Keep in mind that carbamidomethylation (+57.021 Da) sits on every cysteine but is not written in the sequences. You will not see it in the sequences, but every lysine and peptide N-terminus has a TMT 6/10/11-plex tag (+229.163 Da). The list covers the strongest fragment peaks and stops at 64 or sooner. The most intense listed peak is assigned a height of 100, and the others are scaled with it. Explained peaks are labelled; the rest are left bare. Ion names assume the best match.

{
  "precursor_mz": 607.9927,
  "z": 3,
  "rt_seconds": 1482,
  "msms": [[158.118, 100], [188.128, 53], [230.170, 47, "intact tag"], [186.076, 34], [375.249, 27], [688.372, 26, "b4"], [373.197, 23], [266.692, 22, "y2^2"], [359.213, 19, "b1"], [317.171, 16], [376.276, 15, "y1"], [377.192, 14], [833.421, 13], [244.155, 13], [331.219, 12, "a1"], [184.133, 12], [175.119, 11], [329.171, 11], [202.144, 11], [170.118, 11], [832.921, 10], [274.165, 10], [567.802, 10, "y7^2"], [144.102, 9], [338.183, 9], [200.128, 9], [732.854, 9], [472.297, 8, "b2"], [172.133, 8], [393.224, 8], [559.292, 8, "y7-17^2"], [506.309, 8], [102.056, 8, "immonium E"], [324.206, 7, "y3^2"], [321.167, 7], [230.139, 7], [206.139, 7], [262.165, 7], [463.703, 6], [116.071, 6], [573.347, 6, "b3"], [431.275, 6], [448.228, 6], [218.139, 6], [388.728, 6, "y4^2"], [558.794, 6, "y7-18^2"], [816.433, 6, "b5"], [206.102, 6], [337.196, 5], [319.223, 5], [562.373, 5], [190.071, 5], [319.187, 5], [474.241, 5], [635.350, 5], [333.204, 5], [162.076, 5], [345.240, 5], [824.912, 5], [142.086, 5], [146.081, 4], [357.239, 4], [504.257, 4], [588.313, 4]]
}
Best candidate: ELTDQTEEDRK
Conf.: likely
Also possible: none close

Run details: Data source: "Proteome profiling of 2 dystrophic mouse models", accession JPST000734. Origin (species): Mus musculus. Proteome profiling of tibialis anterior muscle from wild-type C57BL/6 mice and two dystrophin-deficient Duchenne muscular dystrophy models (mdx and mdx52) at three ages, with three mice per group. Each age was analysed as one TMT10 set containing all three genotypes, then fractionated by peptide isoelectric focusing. The proteins had been digested by trypsin. Acquisition: HCD on Q Exactive.